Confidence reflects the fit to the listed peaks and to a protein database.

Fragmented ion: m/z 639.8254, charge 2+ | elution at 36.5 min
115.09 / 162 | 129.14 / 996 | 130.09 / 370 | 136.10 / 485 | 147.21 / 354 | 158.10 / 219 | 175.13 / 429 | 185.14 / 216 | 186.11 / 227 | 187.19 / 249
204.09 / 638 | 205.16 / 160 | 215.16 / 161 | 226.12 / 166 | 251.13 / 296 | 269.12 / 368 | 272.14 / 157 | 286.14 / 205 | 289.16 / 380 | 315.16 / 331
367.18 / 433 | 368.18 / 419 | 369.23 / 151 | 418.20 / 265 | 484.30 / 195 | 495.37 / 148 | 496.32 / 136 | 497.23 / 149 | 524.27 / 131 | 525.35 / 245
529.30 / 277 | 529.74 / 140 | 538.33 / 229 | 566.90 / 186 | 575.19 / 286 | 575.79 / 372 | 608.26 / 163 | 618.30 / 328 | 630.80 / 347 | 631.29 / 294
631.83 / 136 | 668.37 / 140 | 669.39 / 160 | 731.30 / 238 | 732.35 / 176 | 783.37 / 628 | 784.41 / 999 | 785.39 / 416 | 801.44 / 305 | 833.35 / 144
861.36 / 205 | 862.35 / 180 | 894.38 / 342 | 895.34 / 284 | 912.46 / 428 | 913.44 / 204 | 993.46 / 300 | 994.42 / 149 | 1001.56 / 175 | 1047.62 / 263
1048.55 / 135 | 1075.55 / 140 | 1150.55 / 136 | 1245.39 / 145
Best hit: ERVYLAEEGGR
Certainty: confident
Calculated mass: 1277.6364 Da
Intensity explained: 34%
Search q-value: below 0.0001
Protein's organism: Escherichia coli
Neutral mass: 1277.636 Da
Residues whose order the peaks leave open: A6-E7
Ions assigned: 175.13 y1, 289.16 y3, 418.20 y4, 618.30 y6, 731.30 y7, 894.38 y8, 993.46 y9, 497.23 y9^2, 575.79 y10^2, 286.14 b2, 861.36 b7, 1047.62 b9, 524.27 b9^2, 158.10 y1-NH3, 215.16 y2-NH3, 272.14 y3-NH3, 269.12 b2-NH3, 367.18 b3-H2O, 630.80 parent-H2O^2, 136.10 Y immonium, 994.42 y9 M+1, 1048.55 b9 M+1

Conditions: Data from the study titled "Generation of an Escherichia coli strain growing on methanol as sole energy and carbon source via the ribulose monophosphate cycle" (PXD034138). Organism: Escherichia coli. Conditions of this sample: material: cells. Cleavage enzyme: trypsin. Spectra from Orbitrap Fusion Lumos. The fragment scans are low resolution (about ±0.5 m/z).